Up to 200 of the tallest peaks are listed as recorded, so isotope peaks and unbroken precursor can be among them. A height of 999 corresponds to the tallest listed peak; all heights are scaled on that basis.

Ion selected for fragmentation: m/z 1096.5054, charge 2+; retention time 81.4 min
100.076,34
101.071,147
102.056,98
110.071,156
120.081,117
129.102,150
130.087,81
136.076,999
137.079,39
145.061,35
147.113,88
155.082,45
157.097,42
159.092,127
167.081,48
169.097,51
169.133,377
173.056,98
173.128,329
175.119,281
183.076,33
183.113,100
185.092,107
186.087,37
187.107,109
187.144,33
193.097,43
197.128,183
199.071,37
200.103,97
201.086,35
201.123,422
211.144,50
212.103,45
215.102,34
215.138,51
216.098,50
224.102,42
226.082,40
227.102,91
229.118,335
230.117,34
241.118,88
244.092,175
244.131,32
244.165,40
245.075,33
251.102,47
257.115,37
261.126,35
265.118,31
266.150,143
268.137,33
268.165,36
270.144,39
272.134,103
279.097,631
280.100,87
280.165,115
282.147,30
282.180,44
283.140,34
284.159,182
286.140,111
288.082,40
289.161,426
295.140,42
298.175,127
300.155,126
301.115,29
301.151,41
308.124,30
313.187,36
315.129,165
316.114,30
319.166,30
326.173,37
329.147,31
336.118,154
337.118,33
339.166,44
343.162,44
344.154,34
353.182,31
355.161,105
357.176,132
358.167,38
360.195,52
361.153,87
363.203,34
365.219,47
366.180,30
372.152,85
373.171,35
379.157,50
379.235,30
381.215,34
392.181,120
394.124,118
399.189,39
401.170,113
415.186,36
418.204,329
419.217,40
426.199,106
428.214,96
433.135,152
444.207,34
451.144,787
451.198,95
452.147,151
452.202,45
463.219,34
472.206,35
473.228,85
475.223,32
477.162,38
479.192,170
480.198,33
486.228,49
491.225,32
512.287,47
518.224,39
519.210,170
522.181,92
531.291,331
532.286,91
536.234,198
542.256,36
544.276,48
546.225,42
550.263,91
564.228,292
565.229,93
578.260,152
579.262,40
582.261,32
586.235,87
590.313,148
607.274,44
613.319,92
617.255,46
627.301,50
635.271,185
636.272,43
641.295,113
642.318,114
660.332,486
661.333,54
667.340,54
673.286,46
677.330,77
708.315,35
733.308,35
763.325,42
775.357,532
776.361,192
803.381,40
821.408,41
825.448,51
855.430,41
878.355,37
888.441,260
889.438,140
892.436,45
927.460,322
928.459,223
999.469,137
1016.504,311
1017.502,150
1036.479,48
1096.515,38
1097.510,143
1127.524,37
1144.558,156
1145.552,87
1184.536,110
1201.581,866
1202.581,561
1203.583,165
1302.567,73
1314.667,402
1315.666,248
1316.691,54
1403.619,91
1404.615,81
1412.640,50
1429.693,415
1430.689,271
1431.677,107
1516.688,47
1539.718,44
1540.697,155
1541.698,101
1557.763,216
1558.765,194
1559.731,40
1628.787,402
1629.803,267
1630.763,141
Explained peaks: 175.119 [y1 +R], 289.161 [y2 +N], 418.204 [y3 +E], 531.291 [y4 +L], 660.332 [y5 +E], 775.357 [y6 +D], 888.441 [y7 +I], 1016.504 [y8 +Q], 1144.558 [y9 +Q], 1201.581 [y10 +G], 1314.667 [y11 +L], 1429.693 [y12 +D], 1557.763 [y13 +Q], 1628.787 [y14 +A], 173.056 [b2 +GD], 336.118 [b3 +Y], 451.144 [b4 +D], 564.228 [b5 +I], 635.271 [b6 +A], 763.325 [b7 +Q], 878.355 [b8 +D], 272.134 [y2-NH3], 642.318 [y5-H2O], 999.469 [y8-NH3], 1127.524 [y9-NH3], 433.135 [b4-H2O], 546.225 [b5-H2O], 617.255 [b6-H2O], 145.061 [a2], 308.124 [a3], 536.234 [a5], 607.274 [a6], 1096.515 [parent++], 186.087 [internal GQ], 200.103 [internal AQ], 201.123 [internal DI-CO], 216.098 [internal QD-CO], 229.118 [internal DI], 244.092 [internal QD], 245.075 [internal DE], 251.102 [internal DY-CO], 279.097 [internal DY], 286.140 [internal DLG], 300.155 [internal DIA], 313.187 [internal IAQ], 315.129 [internal AQD], 357.176 [internal QDL], 392.181 [internal YDI], 394.124 [internal DYD], 428.214 [internal DIAQ], 463.219 [internal YDIA], 101.071 [imm(Q)], 102.056 [imm(E)], 136.076 [imm(Y)], 137.079 [imm(Y) 13C], 280.100 [internal DY 13C], 337.118 [b3 13C], 452.147 [b4 13C], 565.229 [b5 13C], 636.272 [b6 13C], 661.333 [y5 13C], 776.361 [y6 13C], 889.438 [y7 13C], 1017.502 [y8 13C], 1145.552 [y9 13C], 1202.581 [y10 13C], 1203.583 [y10 13C2], 1315.666 [y11 13C], 1430.689 [y12 13C], 1558.765 [y13 13C], 1629.803 [y14 13C]
Proposed peptides:
  GDYDIAQDLGQQIDELENR [firm, 99%]
Modifications: none; Elemental formula: C91H142N26O37; Theoretical neutral mass: 2191.0029 Da; Cleavages seen: 17 of 18; Precursor neutral mass: 2190.996 Da; Order not shown by the fragments: G1-D2

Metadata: In terms of species, the sample is from Drosophila melanogaster. The proteins were cleaved with trypsin. MS/MS on Q Exactive, fragmentation by HCD.